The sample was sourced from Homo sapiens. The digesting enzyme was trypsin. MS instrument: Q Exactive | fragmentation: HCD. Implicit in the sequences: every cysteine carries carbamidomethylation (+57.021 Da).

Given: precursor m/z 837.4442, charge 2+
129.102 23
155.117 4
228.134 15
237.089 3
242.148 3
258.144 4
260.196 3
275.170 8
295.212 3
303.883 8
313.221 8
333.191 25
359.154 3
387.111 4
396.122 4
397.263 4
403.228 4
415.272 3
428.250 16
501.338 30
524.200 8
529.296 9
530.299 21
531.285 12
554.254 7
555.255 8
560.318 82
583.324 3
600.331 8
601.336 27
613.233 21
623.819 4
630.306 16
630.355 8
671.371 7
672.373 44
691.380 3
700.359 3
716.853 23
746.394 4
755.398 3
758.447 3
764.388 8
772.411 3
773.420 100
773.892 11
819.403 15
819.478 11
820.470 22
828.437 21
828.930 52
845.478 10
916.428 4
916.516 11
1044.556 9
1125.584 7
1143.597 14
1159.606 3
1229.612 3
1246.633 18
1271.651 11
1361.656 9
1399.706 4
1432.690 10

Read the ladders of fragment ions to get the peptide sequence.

Taking the precursor at m/z 837.4442 with its charge of 2+, we get a neutral mass of 1672.874 Da.

The y-ion series, read from the C-terminus, with a start of 19.018 (water plus a proton):
y2 275.170: +256.152 = perhaps K + Q (order unknown)
y3 403.228: +128.058 = Q
y4 531.285: +128.057 = Q
y5 630.355: +99.070 = V
y6 758.447: +128.092 = K
y7 845.478: +87.031 = S
y8 916.516: +71.038 = A
y10 1159.606: +243.090 = perhaps D + Q, or E + N, or G + W (order unknown)
y11 1246.633: +87.027 = S
y12 1361.656: +115.023 = D
y13 1432.690: +71.034 = A
Delta (MH+ - last y): 241.19 = perhaps K + L/I (order unknown)

Starting from a proton (1.007), the b series reads from the N-terminus:
b? 313.221: +312.214 = tentatively R + R
b? 428.250: +115.029 = D
b? 630.306: +202.056 = perhaps D + S (order unknown)
b? 916.428: +286.122 = an open gap
b? 1143.597: +227.169 = perhaps K + V (order unknown)
b? 1271.651: +128.054 = Q
b? 1399.706: +128.055 = Q
End of the b ladder to MH+ - H2O: 256.16 = perhaps K + Q (order unknown)

Between the cleavages of b 630.306 and y 1159.606, by the precursor mass: 115.02 = D
Between the cleavages of b 630.306 and y 916.516, by the precursor mass: 128.07 = Q

That gives [241.19]ADSDQASKVQQ[256.152]; these steps do not settle the rest.

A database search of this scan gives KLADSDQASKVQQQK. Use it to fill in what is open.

The gap of 241.19 is KL, calculated 241.179.
The gap of 256.152 is QK, calculated 256.154.
Whole peptide: calculated 1672.874 Da, measured 1672.874.

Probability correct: 0.99
Labelled peaks:
y2	275.170
y3	403.228
y4	531.285
y5	630.355
y6	758.447
y7	845.478
y8	916.516
y10	1159.606
y11	1246.633
y11(2+)	623.819
y12	1361.656
y13	1432.690
y13(2+)	716.853
b3	313.221
b4	428.250
b6	630.306
b9	916.428
b11	1143.597
b12	1271.651
b13	1399.706
b13(2+)	700.359
b14(2+)	764.388
y1-H2O	129.102
y2-NH3	258.144
y11-NH3	1229.612
b3-H2O	295.212
b11-H2O	1125.584
precursor-H2O(2+)	828.437
precursor-NH3(2+)	828.930